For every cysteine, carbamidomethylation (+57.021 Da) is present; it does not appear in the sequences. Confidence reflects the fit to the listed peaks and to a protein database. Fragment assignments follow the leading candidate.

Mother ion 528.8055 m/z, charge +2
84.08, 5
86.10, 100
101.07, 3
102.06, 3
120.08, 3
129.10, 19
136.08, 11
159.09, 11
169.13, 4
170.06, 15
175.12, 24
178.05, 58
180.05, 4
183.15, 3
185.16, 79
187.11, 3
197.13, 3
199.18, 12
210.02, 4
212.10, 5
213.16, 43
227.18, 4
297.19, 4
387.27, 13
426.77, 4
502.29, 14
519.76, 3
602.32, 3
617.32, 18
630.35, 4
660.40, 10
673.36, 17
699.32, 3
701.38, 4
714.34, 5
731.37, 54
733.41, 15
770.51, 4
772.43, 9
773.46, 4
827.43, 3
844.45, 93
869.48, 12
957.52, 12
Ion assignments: 175.12 -> y1, 387.27 -> y3, 502.29 -> y4, 617.32 -> y5, 731.37 -> y6, 844.45 -> y7, 957.52 -> y8, 213.16 -> b2, 714.34 -> y6-NH3, 827.43 -> y7-NH3, 185.16 -> a2, 199.18 -> int. LL-CO, 227.18 -> int. LL, 86.10 -> immonium L/I
Matches: {"VLLNDDLVR": "99%"}
Protein's organism: Amycolatopsis mediterranei | Precursor neutral mass: 1055.596 Da

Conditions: Sample: Amycolatopsis mediterranei S699. Conditions of this sample: material: cells. Proteins were cut into peptides with trypsin. The mass spectrometer was Q Exactive.